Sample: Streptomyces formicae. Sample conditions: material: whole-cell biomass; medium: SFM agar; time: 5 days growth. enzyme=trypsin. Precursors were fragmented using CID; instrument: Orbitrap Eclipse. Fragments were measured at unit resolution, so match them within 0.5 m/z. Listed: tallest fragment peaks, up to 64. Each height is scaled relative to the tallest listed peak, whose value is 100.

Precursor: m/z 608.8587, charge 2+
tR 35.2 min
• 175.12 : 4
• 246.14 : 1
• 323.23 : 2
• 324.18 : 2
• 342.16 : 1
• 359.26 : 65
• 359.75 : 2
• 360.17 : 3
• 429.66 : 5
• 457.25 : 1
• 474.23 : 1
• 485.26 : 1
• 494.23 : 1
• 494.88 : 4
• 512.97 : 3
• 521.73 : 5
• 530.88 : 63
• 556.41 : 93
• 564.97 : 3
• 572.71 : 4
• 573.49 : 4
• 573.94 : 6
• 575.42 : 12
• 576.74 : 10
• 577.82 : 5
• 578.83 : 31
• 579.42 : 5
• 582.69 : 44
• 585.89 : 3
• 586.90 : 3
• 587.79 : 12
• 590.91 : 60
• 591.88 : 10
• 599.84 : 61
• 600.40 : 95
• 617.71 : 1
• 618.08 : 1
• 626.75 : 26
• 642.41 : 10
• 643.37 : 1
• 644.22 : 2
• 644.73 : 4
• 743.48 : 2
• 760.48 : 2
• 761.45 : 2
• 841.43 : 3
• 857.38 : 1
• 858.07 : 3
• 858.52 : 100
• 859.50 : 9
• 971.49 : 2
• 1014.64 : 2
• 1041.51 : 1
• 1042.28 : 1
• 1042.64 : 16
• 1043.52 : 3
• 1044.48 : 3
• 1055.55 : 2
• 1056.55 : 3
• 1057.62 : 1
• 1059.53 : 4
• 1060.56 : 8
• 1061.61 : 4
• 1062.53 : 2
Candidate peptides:
1. [+304.2071]-GGRPADLAR	0.99
Modified residues: a TMTpro tag on the N-terminus
Elemental formula: C45[13C]7H90N16[15N]2O15
Calculated monoisotopic mass: 1215.7009 Da
Precursor mass error: +1.6 ppm
Share of listed intensity explained: 34%
Bonds covered: 5 of 8
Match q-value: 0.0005
Measured neutral mass: 1215.703 Da
Order not fixed by the main ion series: G1-R3, P4-A5
Peak labels: [(175.12, "y1"), (359.26, "y3"), (575.42, "b3"), (599.84, "p-18(2+)"), (642.41, "y6"), (643.37, "y6 isotope"), (743.48, "b5"), (841.43, "b6-17"), (858.52, "b6"), (859.50, "b6 isotope"), (971.49, "b7"), (1014.64, "a8"), (1042.64, "b8"), (1043.52, "b8 isotope")]